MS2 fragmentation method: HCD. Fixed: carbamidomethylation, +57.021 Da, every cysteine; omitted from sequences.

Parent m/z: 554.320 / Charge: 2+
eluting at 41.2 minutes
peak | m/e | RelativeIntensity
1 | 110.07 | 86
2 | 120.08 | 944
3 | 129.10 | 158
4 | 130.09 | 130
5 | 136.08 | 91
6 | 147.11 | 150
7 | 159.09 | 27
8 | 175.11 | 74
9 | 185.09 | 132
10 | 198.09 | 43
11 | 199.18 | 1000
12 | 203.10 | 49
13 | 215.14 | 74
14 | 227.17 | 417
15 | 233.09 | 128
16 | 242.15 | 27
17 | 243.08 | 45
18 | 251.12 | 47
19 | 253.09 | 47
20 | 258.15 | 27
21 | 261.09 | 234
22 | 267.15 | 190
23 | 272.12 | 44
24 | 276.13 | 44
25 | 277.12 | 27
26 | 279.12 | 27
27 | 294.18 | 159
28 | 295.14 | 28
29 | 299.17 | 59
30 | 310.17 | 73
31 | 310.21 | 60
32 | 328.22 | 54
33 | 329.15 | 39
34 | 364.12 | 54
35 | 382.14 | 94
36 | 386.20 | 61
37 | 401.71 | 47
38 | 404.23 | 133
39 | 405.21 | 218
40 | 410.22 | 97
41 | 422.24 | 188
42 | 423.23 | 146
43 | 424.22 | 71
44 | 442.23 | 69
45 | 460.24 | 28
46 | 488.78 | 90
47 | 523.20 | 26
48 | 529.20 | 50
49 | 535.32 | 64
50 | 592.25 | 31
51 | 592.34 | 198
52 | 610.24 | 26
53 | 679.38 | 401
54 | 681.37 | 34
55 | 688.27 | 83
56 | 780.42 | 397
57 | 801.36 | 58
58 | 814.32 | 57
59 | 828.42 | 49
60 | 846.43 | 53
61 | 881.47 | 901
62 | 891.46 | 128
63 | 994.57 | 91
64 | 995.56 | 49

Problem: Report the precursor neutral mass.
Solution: Using (m/z − 1.00728) × 2, the mass is 1106.625 Da.

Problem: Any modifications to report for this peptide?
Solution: None to report.

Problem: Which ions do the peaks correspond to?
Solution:
147.11,y1 +K
294.18,y2 +F
422.24,y3 +Q
535.32,y4 +I
592.34,y5 +G
679.38,y6 +S
780.42,y7 +T
881.47,y8 +T
227.17,b2 +LL
328.22,b3 +T
129.10,y1-18
130.09,y1-17
404.23,y3-18
405.21,y3-17
488.78,y9-18(2+)
310.21,b3-18
199.18,a2
175.11,TT-28 internal
185.09,TT-18 internal
203.10,TT internal
215.14,LT internal
242.15,IQ internal
258.15,SGI internal
276.13,QF internal
299.17,GIQ internal
386.20,SGIQ internal
120.08,immonium F

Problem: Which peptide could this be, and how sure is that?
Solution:
1) LLTTSGIQFK | 90%

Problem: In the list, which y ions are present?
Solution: y1, y2, y3, y4, y5, y6, y7 and y8.

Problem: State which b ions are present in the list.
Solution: b2 and b3.

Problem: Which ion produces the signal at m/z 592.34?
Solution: The ion at m/z 592.34 is y5, corresponding to the last 5 residues (GIQFK), charge 1+.